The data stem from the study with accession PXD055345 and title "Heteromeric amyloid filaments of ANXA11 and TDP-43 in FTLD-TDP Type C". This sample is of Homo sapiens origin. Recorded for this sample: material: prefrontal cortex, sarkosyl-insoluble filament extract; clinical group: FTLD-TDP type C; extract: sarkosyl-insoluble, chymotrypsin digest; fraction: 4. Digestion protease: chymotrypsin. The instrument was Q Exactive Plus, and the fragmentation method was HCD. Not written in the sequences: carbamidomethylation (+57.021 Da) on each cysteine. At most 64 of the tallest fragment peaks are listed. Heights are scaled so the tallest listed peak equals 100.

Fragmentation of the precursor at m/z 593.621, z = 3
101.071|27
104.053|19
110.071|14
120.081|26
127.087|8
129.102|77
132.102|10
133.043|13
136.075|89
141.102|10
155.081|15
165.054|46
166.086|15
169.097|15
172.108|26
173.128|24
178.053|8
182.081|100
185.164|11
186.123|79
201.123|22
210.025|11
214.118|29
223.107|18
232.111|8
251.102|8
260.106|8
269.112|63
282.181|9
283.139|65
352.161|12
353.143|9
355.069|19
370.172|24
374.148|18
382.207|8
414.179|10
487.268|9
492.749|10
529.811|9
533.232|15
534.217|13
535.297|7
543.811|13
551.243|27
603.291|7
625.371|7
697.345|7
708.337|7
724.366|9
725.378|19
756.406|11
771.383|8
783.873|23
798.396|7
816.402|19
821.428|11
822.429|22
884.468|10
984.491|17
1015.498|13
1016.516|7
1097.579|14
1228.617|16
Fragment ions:
182.081,y1 +Y
269.112,y2 +S
551.243,y5 +PGQ
214.118,b2 +NV
374.148,b3 +C
816.402,b7
984.491,b9 +PA
492.749,b9++
1097.579,b10 +I
1228.617,b11 +M
251.102,y2-H2O
533.232,y5-H2O
534.217,y5-NH3
798.396,b7-H2O
186.123,a2
127.087,int. PG-CO
141.102,int. PA-CO
155.081,int. PG
169.097,int. PA
232.111,int. VC-CO
260.106,int. VC
282.181,int. PAI
283.139,int. PGQ
370.172,int. PGQS
414.179,int. MPGQ
101.071,Q immonium
104.053,M immonium
133.043,C(cam) immonium
136.075,Y immonium
Possible sequences:
1. NVCVSKQPAIMPGQSY 99%
Mods: only the fixed ones; Bonds covered: 8 of 15; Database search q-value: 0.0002; Source protein: Heterogeneous nuclear ribonucleoprotein L (HNRNPL, P14866); Location: 450-465; Observed mass: 1777.841 Da; Residues whose order the peaks leave open: N1-V2, V4-Q7, P8-A9, P12-Q14